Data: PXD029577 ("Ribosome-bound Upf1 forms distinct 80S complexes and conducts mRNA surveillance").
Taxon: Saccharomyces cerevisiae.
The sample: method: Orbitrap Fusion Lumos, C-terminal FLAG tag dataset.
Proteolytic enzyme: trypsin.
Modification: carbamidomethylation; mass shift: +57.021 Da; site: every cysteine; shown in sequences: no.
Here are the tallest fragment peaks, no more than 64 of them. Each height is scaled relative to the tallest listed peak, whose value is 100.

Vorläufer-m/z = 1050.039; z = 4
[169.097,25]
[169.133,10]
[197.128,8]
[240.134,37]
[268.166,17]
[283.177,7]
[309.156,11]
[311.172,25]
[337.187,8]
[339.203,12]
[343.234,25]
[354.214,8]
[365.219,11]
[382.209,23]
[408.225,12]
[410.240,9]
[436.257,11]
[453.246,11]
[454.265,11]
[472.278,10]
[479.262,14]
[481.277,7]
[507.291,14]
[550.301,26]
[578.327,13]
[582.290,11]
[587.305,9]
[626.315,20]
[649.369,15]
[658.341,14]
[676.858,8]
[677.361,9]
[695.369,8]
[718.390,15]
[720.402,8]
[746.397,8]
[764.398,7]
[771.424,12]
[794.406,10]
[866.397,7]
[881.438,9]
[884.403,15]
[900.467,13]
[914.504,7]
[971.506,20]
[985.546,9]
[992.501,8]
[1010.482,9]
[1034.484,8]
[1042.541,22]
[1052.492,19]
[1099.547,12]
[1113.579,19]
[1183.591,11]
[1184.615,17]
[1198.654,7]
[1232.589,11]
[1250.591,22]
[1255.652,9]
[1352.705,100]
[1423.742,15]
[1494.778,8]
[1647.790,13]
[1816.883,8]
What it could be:
- QANIPPPPPPPPPSSKPKEPMFEAAYDFPGSGSPSELPLK with an M+1 precursor: long shot, 30%
- GSNLKTATTTGTVTVILSQALQSNDHSLLETVLNNRDER: long shot, 5%
Different peptides fit this precursor.
Annotated peaks under the best match:
[169.097,25] (unknown)
[169.133,10] (unknown)
[197.128,8] (unknown)
[240.134,37] (unknown)
[268.166,17] (unknown)
[283.177,7] (unknown)
[309.156,11] (unknown)
[311.172,25] (unknown)
[337.187,8] (unknown)
[339.203,12] (unknown)
[343.234,25] (unknown)
[354.214,8] (unknown)
[365.219,11] (unknown)
[382.209,23] (unknown)
[408.225,12] (unknown)
[410.240,9] (unknown)
[436.257,11] (unknown)
[453.246,11] (unknown)
[454.265,11] (unknown)
[472.278,10] (unknown)
[479.262,14] (unknown)
[481.277,7] (unknown)
[507.291,14] (unknown)
[550.301,26] (unknown)
[578.327,13] (unknown)
[582.290,11] (unknown)
[587.305,9] (unknown)
[626.315,20] (unknown)
[649.369,15] (unknown)
[658.341,14] (y13^2)
[676.858,8] (unknown)
[677.361,9] (unknown)
[695.369,8] (unknown)
[718.390,15] (b7)
[720.402,8] (unknown)
[746.397,8] (unknown)
[764.398,7] (unknown)
[771.424,12] (unknown)
[794.406,10] (unknown)
[866.397,7] (unknown)
[881.438,9] (unknown)
[884.403,15] (unknown)
[900.467,13] (unknown)
[914.504,7] (b18^2)
[971.506,20] (unknown)
[985.546,9] (unknown)
[992.501,8] (b10-17)
[1010.482,9] (unknown)
[1034.484,8] (unknown)
[1042.541,22] (unknown)
[1052.492,19] (unknown)
[1099.547,12] (unknown)
[1113.579,19] (unknown)
[1183.591,11] (unknown)
[1184.615,17] (unknown)
[1198.654,7] (unknown)
[1232.589,11] (unknown)
[1250.591,22] (unknown)
[1255.652,9] (unknown)
[1352.705,100] (unknown)
[1423.742,15] (unknown)
[1494.778,8] (unknown)
[1647.790,13] (y16-17)
[1816.883,8] (unknown)